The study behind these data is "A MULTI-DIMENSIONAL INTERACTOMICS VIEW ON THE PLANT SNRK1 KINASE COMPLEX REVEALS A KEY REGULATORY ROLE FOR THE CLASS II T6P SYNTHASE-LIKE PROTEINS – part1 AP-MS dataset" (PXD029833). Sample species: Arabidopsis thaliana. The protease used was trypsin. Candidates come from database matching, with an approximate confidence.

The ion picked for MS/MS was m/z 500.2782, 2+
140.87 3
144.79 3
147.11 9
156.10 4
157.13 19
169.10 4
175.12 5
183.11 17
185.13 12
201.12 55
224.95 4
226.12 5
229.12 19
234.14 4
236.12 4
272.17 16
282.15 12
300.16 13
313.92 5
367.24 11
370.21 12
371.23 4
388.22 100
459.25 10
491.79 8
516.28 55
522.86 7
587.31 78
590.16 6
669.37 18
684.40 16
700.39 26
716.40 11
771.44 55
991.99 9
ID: EVALAGAPGSK, 99%
PTMs: none
Theoretical neutral mass: 998.5397 Da
Precursor mass error: +2.2 ppm
Backbone bonds with an ion: 8 of 10
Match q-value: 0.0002
Observed mass: 998.542 Da
Assignments: y4 = 388.22 | y7 = 587.31 | y9 = 771.44 | a2 = 201.12 | y6 = 516.28 | y8 = 700.39 | b2 = 229.12 | int AL-28 = 157.13 | b3 = 300.16 | int AL = 185.13 | y4-18 = 370.21 | b3-18 = 282.15 | y5 = 459.25 | y1 = 147.11 | int GAP = 226.12 | y2 = 234.14 | int AP = 169.10